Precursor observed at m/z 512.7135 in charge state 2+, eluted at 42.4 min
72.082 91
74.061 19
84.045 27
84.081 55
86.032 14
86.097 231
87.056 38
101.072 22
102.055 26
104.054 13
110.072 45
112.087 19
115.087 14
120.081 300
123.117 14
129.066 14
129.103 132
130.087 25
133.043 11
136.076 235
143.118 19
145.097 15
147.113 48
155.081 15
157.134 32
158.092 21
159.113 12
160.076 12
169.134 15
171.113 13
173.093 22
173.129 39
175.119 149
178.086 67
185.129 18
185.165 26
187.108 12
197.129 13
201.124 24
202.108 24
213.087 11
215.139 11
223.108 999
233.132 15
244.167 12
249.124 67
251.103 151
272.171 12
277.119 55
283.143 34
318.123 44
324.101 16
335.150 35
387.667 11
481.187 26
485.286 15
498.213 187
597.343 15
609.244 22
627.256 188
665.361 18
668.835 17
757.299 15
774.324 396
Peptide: SYFEYC(cam)R [confident, 99%]
Mods: carbamidomethylation on C6
Chemical formula: C46H61N11O14S
Calculated monoisotopic mass: 1023.4120 Da
Intensity explained: 70%
Taxon: Ectocarpus siliculosus
Fragment annotation:
72.082 91 unassigned
74.061 19 unassigned
84.045 27 Imm-E-H2O
84.081 55 unassigned
86.032 14 unassigned
86.097 231 unassigned
87.056 38 unassigned
101.072 22 unassigned
102.055 26 Imm-E
104.054 13 unassigned
110.072 45 unassigned
112.087 19 Imm-R-NH3
115.087 14 unassigned
120.081 300 Imm-F
123.117 14 unassigned
129.066 14 unassigned
129.103 132 unassigned
130.087 25 unassigned
133.043 11 Imm-C(cam)
136.076 235 Imm-Y
143.118 19 unassigned
145.097 15 unassigned
147.113 48 unassigned
155.081 15 unassigned
157.134 32 unassigned
158.092 21 y(1)-NH3
159.113 12 unassigned
160.076 12 unassigned
169.134 15 unassigned
171.113 13 unassigned
173.093 22 unassigned
173.129 39 unassigned
175.119 149 y(1)
178.086 67 unassigned
185.129 18 unassigned
185.165 26 unassigned
187.108 12 unassigned
197.129 13 unassigned
201.124 24 unassigned
202.108 24 unassigned
213.087 11 unassigned
215.139 11 unassigned
223.108 999 a(2)
233.132 15 unassigned
244.167 12 unassigned
249.124 67 internal-FE-CO
251.103 151 b(2)
272.171 12 unassigned
277.119 55 internal-FE
283.143 34 unassigned
318.123 44 y(2)-NH3
324.101 16 internal-YC(cam)
335.150 35 y(2)
387.667 11 y(5)++
481.187 26 y(3)-NH3
485.286 15 unassigned
498.213 187 y(3)
597.343 15 unassigned
609.244 22 y(4)-H2O
627.256 188 y(4)
665.361 18 unassigned
668.835 17 unassigned
757.299 15 y(5)-NH3
774.324 396 y(5)

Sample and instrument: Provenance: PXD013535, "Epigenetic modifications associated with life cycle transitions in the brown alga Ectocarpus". Sample source (organism): Ectocarpus siliculosus. Sample conditions: strain: Ec32; material: histones from isolated nuclei; extract: acid-extracted histones, SDS-PAGE gel band, protease digest. The digesting enzyme was trypsin. Acquired on Q Exactive HF-X with HCD.